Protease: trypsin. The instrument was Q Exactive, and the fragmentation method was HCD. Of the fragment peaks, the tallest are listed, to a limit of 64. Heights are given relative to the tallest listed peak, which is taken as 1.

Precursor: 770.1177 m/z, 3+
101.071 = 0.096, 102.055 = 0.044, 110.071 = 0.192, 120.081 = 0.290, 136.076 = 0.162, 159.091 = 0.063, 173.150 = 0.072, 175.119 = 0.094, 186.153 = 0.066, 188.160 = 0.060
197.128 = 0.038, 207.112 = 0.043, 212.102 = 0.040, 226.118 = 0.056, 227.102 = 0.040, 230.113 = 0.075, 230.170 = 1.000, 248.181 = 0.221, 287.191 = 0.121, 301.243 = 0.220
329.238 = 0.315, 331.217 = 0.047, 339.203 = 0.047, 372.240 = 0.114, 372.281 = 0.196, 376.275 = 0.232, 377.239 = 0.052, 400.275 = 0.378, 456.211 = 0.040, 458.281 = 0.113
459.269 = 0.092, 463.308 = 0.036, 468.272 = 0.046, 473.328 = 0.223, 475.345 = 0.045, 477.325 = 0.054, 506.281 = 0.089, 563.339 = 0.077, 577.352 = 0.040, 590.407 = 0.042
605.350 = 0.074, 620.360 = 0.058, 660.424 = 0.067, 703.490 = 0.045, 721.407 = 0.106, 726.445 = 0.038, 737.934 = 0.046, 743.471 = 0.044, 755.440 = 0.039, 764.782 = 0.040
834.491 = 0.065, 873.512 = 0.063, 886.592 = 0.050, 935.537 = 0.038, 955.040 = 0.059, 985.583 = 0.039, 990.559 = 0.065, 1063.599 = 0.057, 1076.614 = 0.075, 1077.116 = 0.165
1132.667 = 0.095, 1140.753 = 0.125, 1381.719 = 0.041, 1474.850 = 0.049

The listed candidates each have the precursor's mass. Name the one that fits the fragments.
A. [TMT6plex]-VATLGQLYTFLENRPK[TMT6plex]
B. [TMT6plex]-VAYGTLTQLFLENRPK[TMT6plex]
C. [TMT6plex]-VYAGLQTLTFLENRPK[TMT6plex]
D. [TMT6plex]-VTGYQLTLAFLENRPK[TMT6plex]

Pick B, [TMT6plex]-VAYGTLTQLFLENRPK[TMT6plex].

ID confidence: 99%
Peak labels: 376.28 -> y1, 473.33 -> y2, 743.47 -> y4, 372.24 -> y4++, 1132.67 -> y7, 1474.85 -> y10, 737.93 -> y10++, 873.51 -> y13++, 955.04 -> y14++, 990.56 -> y15++, 329.24 -> b1, 400.28 -> b2, 563.34 -> b3, 620.36 -> b4, 721.41 -> b5, 834.49 -> b6, 935.54 -> b7, 1063.60 -> b8, 726.45 -> y4-NH3, 301.24 -> a1, 372.28 -> a2, 212.10 -> int. TQ-H2O, 230.11 -> int. TQ, 101.07 -> immonium Q, 102.06 -> immonium E, 120.08 -> immonium F, 136.08 -> immonium Y, 230.17 -> cleaved tag